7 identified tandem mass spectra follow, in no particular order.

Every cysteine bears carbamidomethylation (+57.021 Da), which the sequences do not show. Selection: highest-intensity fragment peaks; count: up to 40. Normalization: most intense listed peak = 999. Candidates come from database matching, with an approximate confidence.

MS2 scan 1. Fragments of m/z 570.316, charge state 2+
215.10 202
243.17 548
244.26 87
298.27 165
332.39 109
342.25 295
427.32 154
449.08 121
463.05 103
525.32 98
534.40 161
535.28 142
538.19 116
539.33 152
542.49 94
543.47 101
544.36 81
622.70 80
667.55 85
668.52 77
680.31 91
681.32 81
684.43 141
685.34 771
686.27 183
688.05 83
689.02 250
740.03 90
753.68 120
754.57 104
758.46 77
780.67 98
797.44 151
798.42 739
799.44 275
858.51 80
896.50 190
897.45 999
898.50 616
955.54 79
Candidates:
1) IEVLEEELR[Label:13C(6)15N(4)] - 99%
Chemical formula: C43[13C]6H84N8[15N]4O18
Share of listed intensity explained: 63%
Cleavages seen: 6 of 8
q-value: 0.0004
Identified fragments:
- 215.10: a2
- 243.17: b2
- 298.27: y2
- 342.25: b3
- 427.32: y3
- 539.33: y4-NH3
- 685.34: y5
- 686.27: y5 iso1
- 798.42: y6
- 799.44: y6 iso1
- 897.45: y7
- 898.50: y7 iso1
- 955.54: b8

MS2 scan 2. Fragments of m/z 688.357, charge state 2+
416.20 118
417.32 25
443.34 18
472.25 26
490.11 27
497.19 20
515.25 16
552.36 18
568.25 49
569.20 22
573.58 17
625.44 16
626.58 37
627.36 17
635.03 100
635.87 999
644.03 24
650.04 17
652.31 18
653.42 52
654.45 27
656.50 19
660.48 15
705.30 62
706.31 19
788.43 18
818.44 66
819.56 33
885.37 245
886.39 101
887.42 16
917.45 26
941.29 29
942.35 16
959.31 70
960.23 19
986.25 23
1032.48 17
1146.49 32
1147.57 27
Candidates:
1) TQNDVLHAENVK[Label:13C(6)15N(2)] - 90%
Chemical formula: C51[13C]6H94N16[15N]2O21
Share of listed intensity explained: 14%
Cleavages seen: 6 of 11
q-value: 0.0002
Identified fragments:
- 497.19: y4
- 568.25: y5
- 569.20: y5 iso1
- 705.30: y6
- 706.31: y6 iso1
- 818.44: y7
- 819.56: y7 iso1
- 917.45: y8
- 1146.49: y10
- 1147.57: y10 iso1

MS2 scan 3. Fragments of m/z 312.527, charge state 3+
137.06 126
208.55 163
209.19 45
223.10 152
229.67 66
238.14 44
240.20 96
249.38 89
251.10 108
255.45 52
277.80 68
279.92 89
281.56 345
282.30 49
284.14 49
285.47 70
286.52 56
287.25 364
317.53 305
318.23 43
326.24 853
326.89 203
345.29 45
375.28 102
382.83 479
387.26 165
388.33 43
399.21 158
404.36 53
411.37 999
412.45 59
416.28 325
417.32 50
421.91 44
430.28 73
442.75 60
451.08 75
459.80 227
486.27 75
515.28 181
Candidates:
1) NGIK[Label:13C(6)15N(2)]VNFK[Label:13C(6)15N(2)] - 99%
Chemical formula: C30[13C]12H70N8[15N]4O11
Share of listed intensity explained: 52%
Cleavages seen: 6 of 7
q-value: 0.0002
Identified fragments:
- 137.06: y1-H2O
- 317.53: b6++
- 326.24: y5++
- 382.83: y6++
- 399.21: y3-NH3
- 411.37: y7++
- 416.28: y3
- 417.32: y3 iso1
- 515.28: y4

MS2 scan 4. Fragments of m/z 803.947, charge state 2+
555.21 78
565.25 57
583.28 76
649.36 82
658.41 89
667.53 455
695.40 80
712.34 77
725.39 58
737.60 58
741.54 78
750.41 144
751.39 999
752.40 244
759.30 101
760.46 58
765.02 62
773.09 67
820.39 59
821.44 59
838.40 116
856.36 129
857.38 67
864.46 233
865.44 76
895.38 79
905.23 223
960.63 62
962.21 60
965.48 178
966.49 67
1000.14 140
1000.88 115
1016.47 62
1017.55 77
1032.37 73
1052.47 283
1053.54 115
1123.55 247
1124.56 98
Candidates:
1) WSPIASTLPELVQR[Label:13C(6)15N(4)] - 90%
Chemical formula: C67[13C]6H117N15[15N]4O21
Share of listed intensity explained: 64%
Cleavages seen: 6 of 13
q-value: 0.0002
Identified fragments:
- 555.21: b5
- 658.41: y12-H2O++
- 667.53: y12++
- 725.39: b7-H2O
- 751.39: y6
- 752.40: y6 iso1
- 838.40: b8-H2O
- 856.36: b8
- 857.38: b8 iso1
- 864.46: y7
- 865.44: y7 iso1
- 965.48: y8
- 966.49: y8 iso1
- 1052.47: y9
- 1053.54: y9 iso1
- 1123.55: y10
- 1124.56: y10 iso1

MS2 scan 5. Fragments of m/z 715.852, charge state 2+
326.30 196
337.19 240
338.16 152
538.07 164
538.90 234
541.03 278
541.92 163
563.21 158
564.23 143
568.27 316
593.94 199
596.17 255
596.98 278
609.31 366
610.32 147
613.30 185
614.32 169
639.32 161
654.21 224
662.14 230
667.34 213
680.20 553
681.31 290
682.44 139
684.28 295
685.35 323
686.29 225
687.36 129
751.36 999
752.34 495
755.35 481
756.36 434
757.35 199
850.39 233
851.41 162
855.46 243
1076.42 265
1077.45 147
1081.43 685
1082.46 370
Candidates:
1) EPQPEVAAAEEEK[Label:2H(4)] - 99%
Chemical formula: C60H91[2H]4N15O25
Share of listed intensity explained: 42%
Cleavages seen: 6 of 12
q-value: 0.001
Identified fragments:
- 337.19: b3-H2O
- 538.07: y4
- 538.90: y10++
- 563.21: b5-H2O
- 609.31: y5
- 610.32: y5 iso1
- 662.14: b6-H2O or y6-H2O
- 680.20: y6
- 681.31: y6 iso1
- 751.36: y7
- 752.34: y7 iso1
- 850.39: y8
- 851.41: y8 iso1
- 1076.42: y10
- 1077.45: y10 iso1

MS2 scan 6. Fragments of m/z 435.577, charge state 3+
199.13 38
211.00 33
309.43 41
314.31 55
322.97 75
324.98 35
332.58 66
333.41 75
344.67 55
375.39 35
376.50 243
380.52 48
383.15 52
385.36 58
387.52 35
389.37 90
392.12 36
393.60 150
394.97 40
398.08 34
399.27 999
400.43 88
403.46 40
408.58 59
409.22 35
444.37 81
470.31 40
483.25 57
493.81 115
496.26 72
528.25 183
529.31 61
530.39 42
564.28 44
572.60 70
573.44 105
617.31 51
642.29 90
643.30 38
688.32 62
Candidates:
1) K[Label:13C(6)15N(2)]PVVGQCTIER[Label:13C(6)15N(4)] - 95%
Chemical formula: C42[13C]12H95N11[15N]6O17S
Share of listed intensity explained: 17%
Cleavages seen: 3 of 10
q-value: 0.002
Identified fragments:
- 314.31: y2
- 344.67: y5++
- 389.37: b7++
- 496.26: b9++
- 528.25: y4
- 529.31: y4 iso1
- 617.31: b6
- 688.32: y5

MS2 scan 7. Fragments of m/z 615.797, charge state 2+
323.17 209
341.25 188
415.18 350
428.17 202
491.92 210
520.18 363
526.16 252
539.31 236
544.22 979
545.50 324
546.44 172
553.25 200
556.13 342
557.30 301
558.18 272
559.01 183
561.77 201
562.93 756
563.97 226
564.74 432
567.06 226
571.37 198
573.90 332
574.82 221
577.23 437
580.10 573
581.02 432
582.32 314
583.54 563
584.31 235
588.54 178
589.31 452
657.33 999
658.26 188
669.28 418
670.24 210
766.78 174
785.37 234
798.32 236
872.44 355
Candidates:
1) ETQSQLETER[Label:13C(6)15N(4)] - 99%
Chemical formula: C42[13C]6H81N11[15N]4O22
Share of listed intensity explained: 30%
Cleavages seen: 5 of 9
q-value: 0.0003
Identified fragments:
- 415.18: y3
- 428.17: b4-H2O
- 544.22: y4
- 657.33: y5
- 658.26: y5 iso1
- 669.28: b6-H2O
- 785.37: y6
- 798.32: b7-H2O
- 872.44: y7

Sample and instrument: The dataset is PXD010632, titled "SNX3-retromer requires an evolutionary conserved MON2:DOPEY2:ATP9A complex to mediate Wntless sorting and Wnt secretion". The sample material stems from Homo sapiens. For digestion, trypsin was used. Instrument: LTQ Orbitrap Velos; fragmentation: CID. Expect fragment mass errors of up to 0.5 m/z.